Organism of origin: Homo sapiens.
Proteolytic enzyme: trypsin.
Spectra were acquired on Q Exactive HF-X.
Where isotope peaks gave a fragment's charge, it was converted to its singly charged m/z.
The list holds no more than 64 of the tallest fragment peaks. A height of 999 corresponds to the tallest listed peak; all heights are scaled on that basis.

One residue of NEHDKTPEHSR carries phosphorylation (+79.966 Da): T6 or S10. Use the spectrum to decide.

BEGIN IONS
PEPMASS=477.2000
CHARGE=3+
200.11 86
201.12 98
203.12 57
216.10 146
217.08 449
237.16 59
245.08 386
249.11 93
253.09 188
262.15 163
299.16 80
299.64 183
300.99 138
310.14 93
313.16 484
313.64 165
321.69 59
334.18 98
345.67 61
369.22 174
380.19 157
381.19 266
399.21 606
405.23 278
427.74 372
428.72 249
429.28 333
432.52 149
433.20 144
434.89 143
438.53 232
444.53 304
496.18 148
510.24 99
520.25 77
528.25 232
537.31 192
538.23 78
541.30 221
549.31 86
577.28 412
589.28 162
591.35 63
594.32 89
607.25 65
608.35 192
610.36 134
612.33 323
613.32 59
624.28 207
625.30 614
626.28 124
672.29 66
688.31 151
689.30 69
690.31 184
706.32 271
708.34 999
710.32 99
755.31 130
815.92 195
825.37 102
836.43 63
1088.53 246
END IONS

Position of the modification: T6. Written out: NEHDKT[Phospho]PEHSR. What is seen for y5++ at 313.16, y3+ at 399.21 and y5+ at 625.30 fits T6 and does not fit S10.

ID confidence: 0.99
Peak labels:
262.15  y2+
399.21  y3+
200.11  y3++
528.25  y4+
625.30  y5+
313.16  y5++
496.18  b4+
624.28  b5+
381.19  y3-H2O+
510.24  y4-H2O+
708.34  y6-H3PO4+
1088.53  y9-H3PO4+
607.25  b5-NH3+
216.10  a2+